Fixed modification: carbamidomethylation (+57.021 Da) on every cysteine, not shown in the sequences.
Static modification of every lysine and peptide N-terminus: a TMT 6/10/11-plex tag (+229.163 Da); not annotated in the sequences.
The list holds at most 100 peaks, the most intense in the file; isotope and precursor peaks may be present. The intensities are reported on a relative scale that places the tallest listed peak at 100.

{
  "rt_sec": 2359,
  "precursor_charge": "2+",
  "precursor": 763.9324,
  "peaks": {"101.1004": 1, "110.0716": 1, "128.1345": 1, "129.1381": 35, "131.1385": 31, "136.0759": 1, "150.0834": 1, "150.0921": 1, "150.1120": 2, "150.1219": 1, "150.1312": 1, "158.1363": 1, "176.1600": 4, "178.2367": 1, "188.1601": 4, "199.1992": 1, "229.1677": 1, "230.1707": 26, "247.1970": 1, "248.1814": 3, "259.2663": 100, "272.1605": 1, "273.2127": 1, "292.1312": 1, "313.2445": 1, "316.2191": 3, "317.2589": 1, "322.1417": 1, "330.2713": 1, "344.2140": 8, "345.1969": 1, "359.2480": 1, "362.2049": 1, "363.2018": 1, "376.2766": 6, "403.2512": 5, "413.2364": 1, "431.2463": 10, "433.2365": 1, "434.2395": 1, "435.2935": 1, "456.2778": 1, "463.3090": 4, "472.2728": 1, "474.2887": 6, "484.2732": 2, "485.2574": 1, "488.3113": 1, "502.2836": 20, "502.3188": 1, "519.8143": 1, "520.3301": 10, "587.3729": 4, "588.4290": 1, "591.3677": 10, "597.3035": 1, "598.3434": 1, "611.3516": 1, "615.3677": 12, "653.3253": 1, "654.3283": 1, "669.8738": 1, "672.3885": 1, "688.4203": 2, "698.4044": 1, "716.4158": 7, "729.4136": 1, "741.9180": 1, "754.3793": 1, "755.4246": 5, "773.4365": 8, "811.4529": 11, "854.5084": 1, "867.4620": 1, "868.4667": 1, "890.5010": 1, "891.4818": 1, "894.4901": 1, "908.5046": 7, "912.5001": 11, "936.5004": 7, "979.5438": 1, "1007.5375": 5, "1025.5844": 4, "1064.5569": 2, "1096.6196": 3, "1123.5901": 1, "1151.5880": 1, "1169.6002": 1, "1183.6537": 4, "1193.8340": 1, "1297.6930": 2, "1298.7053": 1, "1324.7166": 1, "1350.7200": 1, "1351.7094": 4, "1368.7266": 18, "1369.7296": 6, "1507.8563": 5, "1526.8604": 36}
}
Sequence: NSALTGYAGSK
Match probability: 99%
Close rivals: none found
Mods: only the fixed ones
Chemical formula: C61[13C]8H113N15[15N]2O21
Mass error: -0.2 ppm
Share of listed intensity explained: 64%
Bond coverage: 10 of 10
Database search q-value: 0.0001
From protein: Methylated-DNA--protein-cysteine methyltransferase, constitutive (ogt, P11742)
Protein's organism: Bacillus subtilis
Peak identities: 128.1345: tag reporter, 129.1381: tag reporter, 131.1385: tag reporter, 136.0759: immonium Y, 230.1707: intact tag, 272.1605: internal SAL, 292.1312: internal GYA, 316.2191: a1, 322.1417: internal TGY, 344.2140: b1, 359.2480: y1-NH3, 376.2766: y1, 403.2512: a2, 413.2364: b2-H2O, 431.2463: b2, 463.3090: y2, 474.2887: a3, 484.2732: b3-H2O, 485.2574: b3-NH3, 502.2836: b3, 502.3188: y3-H2O, 520.3301: y3, 587.3729: a4, 591.3677: y4, 598.3434: b4-NH3, 615.3677: b4, 688.4203: a5, 698.4044: b5-H2O, 716.4158: b5, 755.4246: p-NH3++, 773.4365: b6, 811.4529: y6, 894.4901: y7-H2O, 908.5046: a7, 912.5001: y7, 936.5004: b7, 979.5438: a8, 1007.5375: b8, 1025.5844: y8, 1064.5569: b9, 1096.6196: y9, 1123.5901: a10, 1151.5880: b10, 1183.6537: y10, 1526.8604: p

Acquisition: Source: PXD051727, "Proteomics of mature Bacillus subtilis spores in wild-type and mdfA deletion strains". The sample was prepared from Bacillus subtilis PY79. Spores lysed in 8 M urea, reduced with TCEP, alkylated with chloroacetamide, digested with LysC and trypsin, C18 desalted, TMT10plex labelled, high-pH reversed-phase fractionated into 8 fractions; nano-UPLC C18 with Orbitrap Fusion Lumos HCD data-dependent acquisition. The proteins had been digested by trypsin.